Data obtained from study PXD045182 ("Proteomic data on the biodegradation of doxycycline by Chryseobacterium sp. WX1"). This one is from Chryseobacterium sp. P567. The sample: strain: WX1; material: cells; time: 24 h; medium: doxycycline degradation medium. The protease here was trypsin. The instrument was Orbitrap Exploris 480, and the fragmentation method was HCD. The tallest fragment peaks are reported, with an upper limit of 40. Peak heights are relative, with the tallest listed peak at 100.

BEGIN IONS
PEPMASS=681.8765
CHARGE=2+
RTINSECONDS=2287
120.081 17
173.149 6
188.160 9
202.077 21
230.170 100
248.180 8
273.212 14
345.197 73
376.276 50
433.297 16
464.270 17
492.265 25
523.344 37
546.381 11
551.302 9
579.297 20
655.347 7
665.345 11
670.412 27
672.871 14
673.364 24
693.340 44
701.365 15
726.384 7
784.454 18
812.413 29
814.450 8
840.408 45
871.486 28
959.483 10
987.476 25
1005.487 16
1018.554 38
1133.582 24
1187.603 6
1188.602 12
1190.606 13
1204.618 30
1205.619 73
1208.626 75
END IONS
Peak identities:
* 120.081 = F immonium
* 230.170 = tag ion
* 345.197 = b1
* 376.276 = y1
* 464.270 = a2
* 492.265 = b2
* 523.344 = y2
* 551.302 = a3
* 579.297 = b3
* 665.345 = a4
* 670.412 = y3
* 672.871 = prec-H2O^2
* 673.364 = prec-NH3^2
* 693.340 = b4
* 784.454 = y4
* 812.413 = a5
* 840.408 = b5
* 871.486 = y5
* 959.483 = a6
* 987.476 = b6
* 1018.554 = y6
Proposed sequence: [+229.1629]-DFSNFFK[+229.1629], probability 0.99
Modified residues: a TMT 6/10/11-plex tag on the N-terminus and a TMT 6/10/11-plex tag on K7
Monoisotopic mass: 1361.7385 Da
Bonds covered: 6 of 6
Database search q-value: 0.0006
Protein: PorT family protein (EU348_13540, A0A411DPB4)